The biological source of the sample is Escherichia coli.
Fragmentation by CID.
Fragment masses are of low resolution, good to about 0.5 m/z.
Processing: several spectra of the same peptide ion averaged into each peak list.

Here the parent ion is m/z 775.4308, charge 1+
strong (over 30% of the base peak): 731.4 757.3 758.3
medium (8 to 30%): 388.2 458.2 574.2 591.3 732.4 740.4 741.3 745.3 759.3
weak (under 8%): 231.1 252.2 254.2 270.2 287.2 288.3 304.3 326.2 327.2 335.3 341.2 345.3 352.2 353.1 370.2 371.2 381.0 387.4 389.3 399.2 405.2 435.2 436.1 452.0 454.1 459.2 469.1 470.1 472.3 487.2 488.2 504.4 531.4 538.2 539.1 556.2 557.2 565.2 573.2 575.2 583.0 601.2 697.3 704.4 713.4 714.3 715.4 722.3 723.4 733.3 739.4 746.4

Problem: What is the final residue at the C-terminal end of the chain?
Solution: Arginine [R].

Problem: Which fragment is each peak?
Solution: 388.2 y3-NH3, 389.3 y3-NH3 13C, 574.2 y5-NH3, 575.2 y5-NH3 13C, 591.3 y5, 757.3 precursor-H2O

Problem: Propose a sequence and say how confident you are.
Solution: AISVTER
Reliability: confident
Next best: -

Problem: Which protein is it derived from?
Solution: Glycine--tRNA ligase alpha subunit (glyQ, P00960), residues 263 to 269.

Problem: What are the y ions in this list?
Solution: y5.